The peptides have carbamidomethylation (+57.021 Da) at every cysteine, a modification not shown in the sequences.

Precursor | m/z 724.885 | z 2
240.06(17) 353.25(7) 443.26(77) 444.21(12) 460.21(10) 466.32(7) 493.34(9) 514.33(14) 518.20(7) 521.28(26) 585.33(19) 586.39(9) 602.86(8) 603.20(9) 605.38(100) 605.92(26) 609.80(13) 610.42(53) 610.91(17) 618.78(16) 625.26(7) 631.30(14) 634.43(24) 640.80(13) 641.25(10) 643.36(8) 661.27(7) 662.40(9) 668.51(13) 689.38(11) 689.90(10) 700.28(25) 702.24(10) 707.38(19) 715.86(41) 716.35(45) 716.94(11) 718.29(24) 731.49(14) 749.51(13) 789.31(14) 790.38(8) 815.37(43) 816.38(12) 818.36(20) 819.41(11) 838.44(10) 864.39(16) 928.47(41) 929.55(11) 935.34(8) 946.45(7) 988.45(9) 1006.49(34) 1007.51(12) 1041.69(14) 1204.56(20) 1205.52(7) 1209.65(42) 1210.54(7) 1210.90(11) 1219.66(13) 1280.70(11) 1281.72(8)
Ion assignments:
mz,ion
443.26,y(4)
514.33,y(5)
585.33,y(6)
700.28,y(7)
815.37,y(8)
928.47,y(9)
1041.69,y(10)
1209.65,y(12)
605.38,y(12)^2+
1280.70,y(13)
640.80,y(13)^2+
689.38,y(14)^2+
240.06,b(3)
521.28,b(6)
634.43,b(7)
749.51,b(8)
864.39,b(9)
935.34,b(10)
1006.49,b(11)
731.49,b(8)-18
988.45,b(11)-18
493.34,a(6)
716.35,p-18^2+
444.21,y(4) isotope
586.39,y(6) isotope
816.38,y(8) isotope
929.55,y(9) isotope
1007.51,b(11) isotope
1210.54,y(12) isotope
1281.72,y(13) isotope
Top hit: APAPALLDDAAPAQK (prob. 99%)
Molecular formula: C64H105N17O21
Monoisotopic mass: 1447.7671 Da
Cleavages seen: 10 of 14
Species: Prymnesium parvum

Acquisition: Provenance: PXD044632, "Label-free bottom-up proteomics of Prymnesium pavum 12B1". Species: Prymnesium parvum. Enzyme: trypsin. Fragmentation by CID; spectra measured on Orbitrap Fusion. Fragment masses are of low resolution, good to about 0.5 m/z.